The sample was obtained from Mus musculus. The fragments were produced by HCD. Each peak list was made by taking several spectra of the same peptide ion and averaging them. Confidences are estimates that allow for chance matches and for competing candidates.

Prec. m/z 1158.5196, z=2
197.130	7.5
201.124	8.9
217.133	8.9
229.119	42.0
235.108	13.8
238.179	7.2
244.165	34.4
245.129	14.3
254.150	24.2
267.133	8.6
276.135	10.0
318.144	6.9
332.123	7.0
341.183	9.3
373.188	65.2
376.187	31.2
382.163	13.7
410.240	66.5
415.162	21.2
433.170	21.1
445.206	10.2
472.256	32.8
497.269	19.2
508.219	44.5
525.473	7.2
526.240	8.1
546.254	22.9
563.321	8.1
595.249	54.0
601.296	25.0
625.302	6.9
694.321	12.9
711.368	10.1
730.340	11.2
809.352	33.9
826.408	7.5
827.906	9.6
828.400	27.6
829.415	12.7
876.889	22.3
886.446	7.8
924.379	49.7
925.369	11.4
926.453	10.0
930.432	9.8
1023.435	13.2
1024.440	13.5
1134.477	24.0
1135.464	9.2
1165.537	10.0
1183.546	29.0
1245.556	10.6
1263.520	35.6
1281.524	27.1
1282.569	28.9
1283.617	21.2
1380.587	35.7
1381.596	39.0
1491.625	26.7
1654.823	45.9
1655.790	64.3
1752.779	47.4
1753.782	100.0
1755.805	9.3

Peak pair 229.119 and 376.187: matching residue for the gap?
The separation is 147.068, consistent with phenylalanine (F) at residue mass 147.068.

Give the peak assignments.
  201.124 a2
  217.133 PF-CO internal
  229.119 b2
  235.108 FS internal
  244.165 y2
  245.129 PF internal
  276.135 FQ internal
  373.188 PFQ internal
  376.187 b3
  410.240 y4-H3PO4
  445.206 b4-H2O
  472.256 PFQV internal
  497.269 y5-H3PO4
  508.219 y4
  546.254 b5-H2O
  595.249 y5
  601.296 PFQVE internal
  694.321 y6
  711.368 y7-H3PO4
  730.340 PFQVEE internal
  809.352 y7
  826.408 y8-H3PO4
  827.906 y15-H3PO4++
  876.889 y15++
  924.379 y8
  925.369 y8 M+1
  1023.435 y9
  1024.440 y9 M+1
  1134.477 y10-H2O
  1135.464 y10-NH3
  1183.546 y11-H3PO4
  1263.520 y11-H2O
  1281.524 y11
  1380.587 y12
  1381.596 y12 M+1
  1491.625 y13-NH3
  1654.823 y15-H3PO4
  1752.779 y15

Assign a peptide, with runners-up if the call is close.
IDFSTPFQVEEVDDVSPS[Phospho]PK (confidence 99%)